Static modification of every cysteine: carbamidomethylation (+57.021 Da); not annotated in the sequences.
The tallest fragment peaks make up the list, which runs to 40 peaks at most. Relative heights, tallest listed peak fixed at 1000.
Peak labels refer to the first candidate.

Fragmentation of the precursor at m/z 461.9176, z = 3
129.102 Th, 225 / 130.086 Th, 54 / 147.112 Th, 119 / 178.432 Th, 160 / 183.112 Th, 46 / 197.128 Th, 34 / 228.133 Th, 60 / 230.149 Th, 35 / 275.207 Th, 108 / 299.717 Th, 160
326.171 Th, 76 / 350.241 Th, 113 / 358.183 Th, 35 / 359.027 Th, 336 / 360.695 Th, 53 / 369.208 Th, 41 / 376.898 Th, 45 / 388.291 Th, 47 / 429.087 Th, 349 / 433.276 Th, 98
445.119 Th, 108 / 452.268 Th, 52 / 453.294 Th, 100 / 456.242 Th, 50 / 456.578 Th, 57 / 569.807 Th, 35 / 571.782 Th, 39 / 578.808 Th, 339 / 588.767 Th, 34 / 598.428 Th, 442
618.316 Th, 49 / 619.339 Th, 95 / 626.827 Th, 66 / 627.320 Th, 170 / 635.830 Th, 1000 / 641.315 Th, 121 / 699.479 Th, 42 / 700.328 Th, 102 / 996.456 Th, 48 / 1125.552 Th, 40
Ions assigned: 147.112 y1 +K, 275.207 y2 +K, 433.276 y4 +GT, 619.339 y6 +GE, 578.808 y10++, 635.830 y11++ +N, 228.133 b2 +IN, 129.102 y1-H2O, 130.086 y1-NH3, 569.807 y10-H2O++, 626.827 y11-H2O++, 627.320 y11-NH3++, 456.242 prec-NH3+++, 230.149 internal TK, 358.183 internal NSR, 456.578 prec-NH3+++ isotope
Candidate: INSRFFGEGTKK
Match confidence: 99%
Molecular formula: C62H98N18O18
Mass error: +0.2 ppm
Share of listed intensity explained: 49%
Bonds covered: 6 of 11
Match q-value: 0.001
Protein: Apolipoprotein B-100 (APOB, P04114)
Residues: 294-305
Taxon: Homo sapiens
Measured neutral mass: 1382.731 Da
Order not fixed by the main ion series: S3-F6, G7-E8, G9-T10

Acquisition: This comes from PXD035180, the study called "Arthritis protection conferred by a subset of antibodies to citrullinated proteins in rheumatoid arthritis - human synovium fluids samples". The biological material was derived from Homo sapiens. Conditions of this sample: material: synovial fluid, immunoprecipitated; clinical group: rheumatoid arthritis. The digest was prepared with trypsin. Instrument and fragmentation method: Orbitrap Fusion Lumos, HCD.